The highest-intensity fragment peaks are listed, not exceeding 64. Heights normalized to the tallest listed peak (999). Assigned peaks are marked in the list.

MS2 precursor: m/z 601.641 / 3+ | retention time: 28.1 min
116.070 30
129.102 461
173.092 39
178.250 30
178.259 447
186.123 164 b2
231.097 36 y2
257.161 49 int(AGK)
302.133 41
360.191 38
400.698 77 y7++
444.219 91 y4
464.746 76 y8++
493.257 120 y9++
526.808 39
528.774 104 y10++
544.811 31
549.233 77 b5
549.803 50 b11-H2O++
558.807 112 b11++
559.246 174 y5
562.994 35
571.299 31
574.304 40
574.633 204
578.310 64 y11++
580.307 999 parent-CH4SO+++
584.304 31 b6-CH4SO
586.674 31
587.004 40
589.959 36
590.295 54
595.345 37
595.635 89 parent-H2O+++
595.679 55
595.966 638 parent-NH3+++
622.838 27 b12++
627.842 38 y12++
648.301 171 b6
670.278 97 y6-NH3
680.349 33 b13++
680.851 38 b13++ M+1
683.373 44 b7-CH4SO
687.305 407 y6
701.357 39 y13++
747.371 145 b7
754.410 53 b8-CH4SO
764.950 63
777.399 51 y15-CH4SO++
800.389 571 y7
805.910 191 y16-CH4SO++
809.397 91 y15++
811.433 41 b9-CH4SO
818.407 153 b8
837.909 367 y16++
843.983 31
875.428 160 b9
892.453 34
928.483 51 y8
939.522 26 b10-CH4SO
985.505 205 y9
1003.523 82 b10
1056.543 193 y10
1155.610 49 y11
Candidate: KGSEM(+15.99)VVAGKLQDRGPD
Assignment confidence: 0.99
PTMs: oxidation on M5
Formula: C74H127N23O27S
Matched intensity: 77%
Taxon: Homo sapiens

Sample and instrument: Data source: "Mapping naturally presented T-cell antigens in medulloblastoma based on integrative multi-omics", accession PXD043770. The sample derives from Homo sapiens. Sample details: material: brain tumor tissue; clinical group: medulloblastoma; extract: HLA class II immunoprecipitation (Tü39 and L243). Take into account that no protease digestion was applied to these peptides. The mass spectrometer used was Orbitrap Fusion Lumos, with HCD as the fragmentation method.